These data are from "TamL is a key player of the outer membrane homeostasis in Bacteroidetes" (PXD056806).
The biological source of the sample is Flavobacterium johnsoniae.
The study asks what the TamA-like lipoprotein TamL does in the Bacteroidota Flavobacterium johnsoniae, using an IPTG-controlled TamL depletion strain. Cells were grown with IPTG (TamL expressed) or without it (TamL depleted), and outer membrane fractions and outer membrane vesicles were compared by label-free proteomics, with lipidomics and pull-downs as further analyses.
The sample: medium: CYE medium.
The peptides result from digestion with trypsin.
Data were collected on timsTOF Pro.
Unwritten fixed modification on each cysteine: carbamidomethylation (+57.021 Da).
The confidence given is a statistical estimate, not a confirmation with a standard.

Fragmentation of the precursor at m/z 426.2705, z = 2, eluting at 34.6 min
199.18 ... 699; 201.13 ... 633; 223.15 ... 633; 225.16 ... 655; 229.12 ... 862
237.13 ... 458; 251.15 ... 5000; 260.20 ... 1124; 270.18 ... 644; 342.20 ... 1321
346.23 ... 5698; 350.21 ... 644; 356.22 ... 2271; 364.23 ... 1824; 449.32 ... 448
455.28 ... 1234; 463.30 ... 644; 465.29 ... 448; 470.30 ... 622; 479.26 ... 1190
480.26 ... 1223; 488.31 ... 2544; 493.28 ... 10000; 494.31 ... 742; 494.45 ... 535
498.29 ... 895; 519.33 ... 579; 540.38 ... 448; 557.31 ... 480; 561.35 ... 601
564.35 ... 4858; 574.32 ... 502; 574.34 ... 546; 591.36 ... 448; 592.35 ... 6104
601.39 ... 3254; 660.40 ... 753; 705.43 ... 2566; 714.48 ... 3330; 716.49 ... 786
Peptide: HLIEVLK
Conf.: 50%
Could also be: HLLEVLK (prob. 50%)
Labelled peaks (first sequence):
| m/z | ion |
|---|---|
| 493.28 | b4 |
| 592.35 | b5 |
| 346.23 | b3-18 |
| 251.15 | b2 |
| 564.35 | a5 |
| 714.48 | y6 |
| 601.39 | y5 |
| 705.43 | b6 |
| 488.31 | y4 |
| 356.22 | internal-LIE |
| 364.23 | b3 |
| 342.20 | internal-IEV |
| 260.20 | y2 |
| 229.12 | internal-EV |
| 223.15 | a2 |
| 470.30 | y4-18 |
| 574.34 | b5-18 |
| 465.29 | a4 |